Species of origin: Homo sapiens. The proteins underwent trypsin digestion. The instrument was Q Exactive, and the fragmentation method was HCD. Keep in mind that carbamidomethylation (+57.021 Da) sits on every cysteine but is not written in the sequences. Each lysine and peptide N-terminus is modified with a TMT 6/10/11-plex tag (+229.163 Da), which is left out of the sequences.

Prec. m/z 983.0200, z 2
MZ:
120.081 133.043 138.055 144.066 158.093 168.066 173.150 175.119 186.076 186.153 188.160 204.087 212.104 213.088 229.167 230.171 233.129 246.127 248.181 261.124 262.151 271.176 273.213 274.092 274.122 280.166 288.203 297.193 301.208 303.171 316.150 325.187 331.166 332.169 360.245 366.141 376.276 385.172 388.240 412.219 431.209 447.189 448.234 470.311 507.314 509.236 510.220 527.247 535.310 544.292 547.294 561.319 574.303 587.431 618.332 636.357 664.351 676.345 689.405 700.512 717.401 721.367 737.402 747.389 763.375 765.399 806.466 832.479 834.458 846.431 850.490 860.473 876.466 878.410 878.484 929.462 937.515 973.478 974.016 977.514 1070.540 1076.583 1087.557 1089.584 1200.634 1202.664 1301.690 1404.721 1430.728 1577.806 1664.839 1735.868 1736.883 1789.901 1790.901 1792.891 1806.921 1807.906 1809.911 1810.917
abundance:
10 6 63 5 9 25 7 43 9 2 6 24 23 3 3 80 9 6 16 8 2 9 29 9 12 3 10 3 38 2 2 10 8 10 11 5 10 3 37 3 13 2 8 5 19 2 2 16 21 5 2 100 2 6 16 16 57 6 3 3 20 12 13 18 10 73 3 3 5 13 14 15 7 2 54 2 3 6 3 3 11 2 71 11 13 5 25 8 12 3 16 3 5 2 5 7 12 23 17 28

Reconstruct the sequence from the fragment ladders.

Charge 2+ and m/z 983.0200 put the neutral mass of the precursor at 1964.025 Da.

Stepping through the y ions from the C-terminus, beginning from water plus a proton (19.018):
y1 175.119: +156.101 = R
y2 288.203: +113.084 = L/I
y3 448.234: +160.031 = C(+57.02)
y4 561.319: +113.085 = L/I
y5 676.345: +115.026 = D
y6 763.375: +87.030 = S
y7 876.466: +113.091 = L/I
y9 1087.557: +211.091 = a gap consistent with N + P
y10 1200.634: +113.077 = L/I
y11 1301.690: +101.056 = T
y12 1430.728: +129.038 = E
y13 1577.806: +147.078 = F
y14 1664.839: +87.033 = S
From: last y ion; to: whole peptide (MH+); difference: 300.19 = A with the terminal +229.16

The b ions, taken from the N-terminus, build up from a proton (1.007):
b1 301.208: +300.201 = A with the terminal +229.16
b2 388.240: +87.032 = S
b3 535.310: +147.070 = F
b4 664.351: +129.041 = E
b5 765.399: +101.048 = T
b6 878.484: +113.085 = L/I
b8 1089.584: +211.100 = a gap consistent with N + P
b9 1202.664: +113.080 = L/I
b11 1404.721: +202.057 = a gap consistent with D + S

These singly charged ions give only part of the sequence: ASFETL[211.100 Da]LSDLCLR. Leu and Ile weigh the same, so both are written L.

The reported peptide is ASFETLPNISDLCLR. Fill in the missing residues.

211.100 Da is PN, whose residues add up to 211.096.
Calculated mass 1964.024 Da; observed 1964.025 Da.

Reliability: almost certain, 99%
Fragment matches:
y4	561.319
intact tag	230.171
b5	765.399
y9	1087.557
b4	664.351
b6	878.484
y1	175.119
b1	301.208
b2	388.240
a1	273.213
y11	1301.690
internal PN	212.104
b3	535.310
a3	507.314
b5-H2O	747.389
a4	636.357
y14	1664.839
internal PNISD	527.247
b6-H2O	860.473
a6	850.490
y3-NH3	431.209
y10	1200.634
a5	737.402
y12	1430.728
internal LC	274.122
a2	360.245
y9-NH3	1070.540
b8	1089.584
immonium F	120.081
internal LPN	325.187
y2	288.203
y6	763.375
y1-NH3	158.093
y2-NH3	271.176
b11	1404.721
y3	448.234
y7	876.466
immonium C(cam)	133.043
y8-NH3	973.478
internal LC-CO	246.127
y5	676.345
b9	1202.664
internal PNIS	412.219
parent-H2O^2	974.016
y13	1577.806
internal ISD	316.150